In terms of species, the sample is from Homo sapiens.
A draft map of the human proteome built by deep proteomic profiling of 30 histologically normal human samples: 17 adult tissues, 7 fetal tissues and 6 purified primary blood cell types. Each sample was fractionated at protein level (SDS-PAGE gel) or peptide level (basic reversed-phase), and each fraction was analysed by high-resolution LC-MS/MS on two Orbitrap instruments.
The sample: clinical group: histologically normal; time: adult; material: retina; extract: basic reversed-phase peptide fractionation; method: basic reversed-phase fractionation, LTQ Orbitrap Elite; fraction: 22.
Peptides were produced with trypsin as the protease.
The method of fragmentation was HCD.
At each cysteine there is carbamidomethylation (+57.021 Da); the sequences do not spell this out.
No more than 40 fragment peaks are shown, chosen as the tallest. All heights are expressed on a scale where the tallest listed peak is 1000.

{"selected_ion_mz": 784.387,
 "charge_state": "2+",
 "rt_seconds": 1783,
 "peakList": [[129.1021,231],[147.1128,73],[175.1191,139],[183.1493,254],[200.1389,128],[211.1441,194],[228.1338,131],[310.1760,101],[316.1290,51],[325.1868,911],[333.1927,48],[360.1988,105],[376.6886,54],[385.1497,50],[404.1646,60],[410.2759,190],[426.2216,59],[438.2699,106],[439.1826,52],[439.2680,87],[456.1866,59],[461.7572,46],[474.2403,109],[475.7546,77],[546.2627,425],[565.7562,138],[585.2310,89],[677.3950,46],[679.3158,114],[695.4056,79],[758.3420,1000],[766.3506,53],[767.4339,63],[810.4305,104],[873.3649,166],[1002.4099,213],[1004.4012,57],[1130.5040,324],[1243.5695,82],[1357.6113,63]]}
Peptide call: PLNIKEDPDGENAR
Assignment confidence: 99%
Intensity explained: 75% | Bonds covered: 9 of 13 | Organism: Homo sapiens | Observed mass: 1566.759 Da | Residues the ladder does not order: P1-L2, P8-D9, G10-E11, N12-A13
Annotation:
175.1191: y1
183.1493: a2
200.1389: LN-CO internal
211.1441: b2
228.1338: LN internal
325.1868: b3
360.1988: y3
410.2759: a4
438.2699: b4
546.2627: y5
565.7562: y10^2
677.3950: b6-H2O
679.3158: y12^2
695.4056: b6
758.3420: y7
810.4305: b7
873.3649: y8
1002.4099: y9
1130.5040: y10